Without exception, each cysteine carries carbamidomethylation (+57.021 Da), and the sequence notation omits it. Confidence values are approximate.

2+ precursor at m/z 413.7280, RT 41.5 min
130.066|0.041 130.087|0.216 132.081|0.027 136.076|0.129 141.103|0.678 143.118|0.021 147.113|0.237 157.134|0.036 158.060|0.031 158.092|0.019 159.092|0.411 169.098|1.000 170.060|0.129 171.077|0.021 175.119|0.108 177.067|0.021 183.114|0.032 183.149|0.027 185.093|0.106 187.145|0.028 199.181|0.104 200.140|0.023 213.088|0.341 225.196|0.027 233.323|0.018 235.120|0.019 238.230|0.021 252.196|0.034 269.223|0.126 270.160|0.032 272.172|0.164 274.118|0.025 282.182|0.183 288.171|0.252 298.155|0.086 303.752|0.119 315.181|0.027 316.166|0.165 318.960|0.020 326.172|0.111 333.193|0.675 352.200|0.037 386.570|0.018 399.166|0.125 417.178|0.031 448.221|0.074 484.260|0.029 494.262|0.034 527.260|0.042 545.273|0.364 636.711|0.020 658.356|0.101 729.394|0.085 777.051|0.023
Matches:
  PALPDWK [0.99]
PTMs: none | Elemental formula: C40H59N9O10 | Calculated mass: 825.4385 Da | Intensity explained: 72% | Bond coverage: 6 of 6 | Organism: Equus caballus
Fragment matches:
130.09	y(1)-NH3
141.10	a(2)
147.11	y(1)
159.09	imm. W
169.10	b(2)
185.09	internal PD-CO
213.09	internal PD
282.18	b(3)
315.18	y(2)-H2O
316.17	y(2)-NH3
326.17	internal LPD
333.19	y(2)
399.17	internal PDW
448.22	y(3)
494.26	b(5)
527.26	y(4)-H2O
545.27	y(4)
658.36	y(5)
729.39	y(6)

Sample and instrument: Sample origin: Equus caballus. Experimental condition: material: dental pulp of cheek tooth; extract: guanidine hydrochloride extract. The protease used was trypsin. Acquisition was done on Q Exactive HF.